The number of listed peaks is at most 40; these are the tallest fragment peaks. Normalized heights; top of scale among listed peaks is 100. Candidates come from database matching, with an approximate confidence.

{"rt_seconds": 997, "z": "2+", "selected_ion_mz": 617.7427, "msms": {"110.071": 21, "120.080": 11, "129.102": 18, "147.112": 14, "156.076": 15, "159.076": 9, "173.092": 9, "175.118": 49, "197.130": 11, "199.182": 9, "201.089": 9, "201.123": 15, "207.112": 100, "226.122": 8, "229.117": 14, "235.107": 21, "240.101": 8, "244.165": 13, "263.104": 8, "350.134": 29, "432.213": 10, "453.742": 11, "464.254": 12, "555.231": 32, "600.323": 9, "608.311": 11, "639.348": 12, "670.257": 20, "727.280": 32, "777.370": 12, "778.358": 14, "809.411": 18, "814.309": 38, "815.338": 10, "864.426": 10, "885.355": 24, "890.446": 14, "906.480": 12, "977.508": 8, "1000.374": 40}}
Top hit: SFDASGN(+0.98)GYC(+57.02)R [0.99]
Molecular formula: C50H71N15O20S | Calculated monoisotopic mass: 1233.4721 Da | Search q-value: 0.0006 | From protein: Fatty acid synthase (FASN, A0ABI0NT64) | Location: 225-235 | Species: Bos taurus
Identified fragments: 120.080 = F immonium, 159.076 = internal AS, 175.118 = y1, 207.112 = a2, 235.107 = b2, 350.134 = b3, 555.231 = y4, 670.257 = y5, 727.280 = y6, 814.309 = y7, 885.355 = y8, 1000.374 = y9

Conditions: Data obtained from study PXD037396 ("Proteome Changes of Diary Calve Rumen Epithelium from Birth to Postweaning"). Organism: Bos taurus. Sample conditions: strain: Holstein; material: rumen epithelium. The proteins underwent trypsin digestion. Fragmentation: HCD; instrument: Q Exactive HF.